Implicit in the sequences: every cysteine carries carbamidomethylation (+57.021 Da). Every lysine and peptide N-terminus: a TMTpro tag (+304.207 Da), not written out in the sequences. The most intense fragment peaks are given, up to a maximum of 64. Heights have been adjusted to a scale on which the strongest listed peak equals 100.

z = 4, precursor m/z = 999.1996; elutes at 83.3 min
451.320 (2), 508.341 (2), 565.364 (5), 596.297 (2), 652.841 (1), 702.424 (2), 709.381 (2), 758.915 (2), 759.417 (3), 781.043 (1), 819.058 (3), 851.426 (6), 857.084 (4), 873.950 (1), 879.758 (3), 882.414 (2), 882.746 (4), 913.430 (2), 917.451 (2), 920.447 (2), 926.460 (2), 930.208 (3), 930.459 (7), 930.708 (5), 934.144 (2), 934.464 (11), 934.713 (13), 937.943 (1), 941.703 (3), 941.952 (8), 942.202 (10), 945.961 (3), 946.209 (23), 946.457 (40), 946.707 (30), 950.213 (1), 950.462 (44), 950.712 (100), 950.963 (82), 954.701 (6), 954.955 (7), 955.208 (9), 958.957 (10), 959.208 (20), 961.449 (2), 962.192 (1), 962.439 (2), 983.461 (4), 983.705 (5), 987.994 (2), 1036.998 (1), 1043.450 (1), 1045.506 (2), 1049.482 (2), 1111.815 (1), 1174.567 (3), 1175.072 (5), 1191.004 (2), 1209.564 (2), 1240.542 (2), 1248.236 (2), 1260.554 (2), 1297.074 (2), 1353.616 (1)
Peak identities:
| m/z | ion |
|---|---|
| 451.320 | y1 +K |
| 508.341 | y2 +G |
| 565.364 | y3 +G |
| 702.424 | y4 +H |
| 596.297 | y8++ |
| 652.841 | y9++ +I |
| 709.381 | y10++ +I |
| 758.915 | y11++ +V |
| 851.426 | b5 |
| 1260.554 | b8 +S[Phospho]EL |
| 1174.567 | y8-NH3 |
| 920.447 | b6-H3PO4 |
| 1049.482 | b7-H3PO4 |
| 759.417 | y11++ iso1 |
Putative peptide: VSMNDS[Phospho]ELS[Phospho]LNNHDNNNDVIINNNM[Oxidation]HGGK
ID confidence: probable, 90%
Other possibilities: n/a
PTMs: phosphorylation on S6, phosphorylation on S9 and oxidation on M25
Precursor mass error: +0.3 ppm
Intensity explained: 6%
Cleavages seen: 10 of 28
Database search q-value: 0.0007
Source protein: AP2 domain transcription factor, putative (PF3D7_1107800, Q8IIS4)
Observed mass: 3992.769 Da
Order not shown by the fragments: V1-D5, S6-L8, S9-D18, N22-M25

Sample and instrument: This sample is of Plasmodium falciparum 3D7 origin. Conditions of this sample: strain: 3D7; material: schizonts; treatment: compound 2 for 2 h then washout for 15 min; extract: phosphopeptides (SMOAC TiO2 and Fe-NTA), high pH reversed-phase fraction; tmt mix: PKG-GFP control, pkg T695A and pkg T695E lines (rapamycin treated), 3 biological x 2 technical replicates; fraction: 4. Enzyme used for proteolysis: trypsin. The fragmentation method was CID, and the measurements were made on Orbitrap Eclipse.